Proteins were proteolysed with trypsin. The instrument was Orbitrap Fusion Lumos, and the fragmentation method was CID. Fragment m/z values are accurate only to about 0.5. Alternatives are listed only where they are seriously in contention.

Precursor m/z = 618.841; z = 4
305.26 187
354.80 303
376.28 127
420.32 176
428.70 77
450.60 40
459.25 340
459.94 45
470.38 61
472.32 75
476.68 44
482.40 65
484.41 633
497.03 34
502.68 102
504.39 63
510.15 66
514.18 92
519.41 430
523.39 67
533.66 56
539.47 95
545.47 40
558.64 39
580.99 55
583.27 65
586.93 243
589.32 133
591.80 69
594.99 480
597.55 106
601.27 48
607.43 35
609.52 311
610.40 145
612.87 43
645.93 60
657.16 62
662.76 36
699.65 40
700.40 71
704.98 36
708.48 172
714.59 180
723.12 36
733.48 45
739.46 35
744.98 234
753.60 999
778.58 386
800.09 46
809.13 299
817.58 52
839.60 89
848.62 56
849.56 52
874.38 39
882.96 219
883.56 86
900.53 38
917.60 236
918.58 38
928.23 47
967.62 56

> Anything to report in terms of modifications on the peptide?
Yep: a TMT 6/10/11-plex tag on the N-terminus and a TMT 6/10/11-plex tag on K17.

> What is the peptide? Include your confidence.
(+229.16)-IEHVMQPLLHQPSDNQK(+229.16)
Posterior probability: 99%

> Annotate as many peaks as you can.
376.28 → y1
504.39 → y2
733.48 → y4
917.60 → y6
459.25 → y6^2
753.60 → y11^2
502.68 → y11^3
817.58 → y12^2
882.96 → y13^2
472.32 → b2
609.52 → b3
305.26 → b3^2
708.48 → b4
354.80 → b4^2
839.60 → b5
420.32 → b5^2
967.62 → b6
484.41 → b6^2
645.93 → b9^2
714.59 → b10^2
778.58 → b11^2
519.41 → b11^3
928.23 → b14^2
900.53 → y6-NH3
589.32 → b8^2 or y13^3
610.40 → b3+i
918.58 → y6+i

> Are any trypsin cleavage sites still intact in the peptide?
Zero.